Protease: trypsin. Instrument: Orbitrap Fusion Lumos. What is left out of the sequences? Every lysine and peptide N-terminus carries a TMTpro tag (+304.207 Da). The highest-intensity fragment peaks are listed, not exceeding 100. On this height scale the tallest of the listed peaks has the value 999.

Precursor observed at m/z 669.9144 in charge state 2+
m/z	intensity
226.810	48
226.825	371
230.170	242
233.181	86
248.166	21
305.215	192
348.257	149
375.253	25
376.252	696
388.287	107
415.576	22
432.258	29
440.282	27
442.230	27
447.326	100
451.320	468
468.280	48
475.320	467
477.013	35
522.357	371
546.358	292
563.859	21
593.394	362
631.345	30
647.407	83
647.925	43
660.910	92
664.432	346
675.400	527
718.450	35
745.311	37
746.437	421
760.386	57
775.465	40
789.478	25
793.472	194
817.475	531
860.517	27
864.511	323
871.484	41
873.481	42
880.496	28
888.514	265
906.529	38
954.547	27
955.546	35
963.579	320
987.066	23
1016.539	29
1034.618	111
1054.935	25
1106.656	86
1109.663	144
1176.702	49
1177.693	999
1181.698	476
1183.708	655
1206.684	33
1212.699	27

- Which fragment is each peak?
  451.320 → y1
522.357 → y2
593.394 → y3
664.432 → y4
793.472 → y5
864.511 → y6
963.579 → y7
376.252 → b1
475.320 → b2
546.358 → b3
675.400 → b4
746.437 → b5
817.475 → b6
888.514 → b7
647.407 → y4-NH3
775.465 → y5-H2O
348.257 → a1
447.326 → a2
789.478 → a6
860.517 → a7
660.910 → prec-H2O^2+
305.215 → intact tag

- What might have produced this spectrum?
  AVAEAAAK [99%]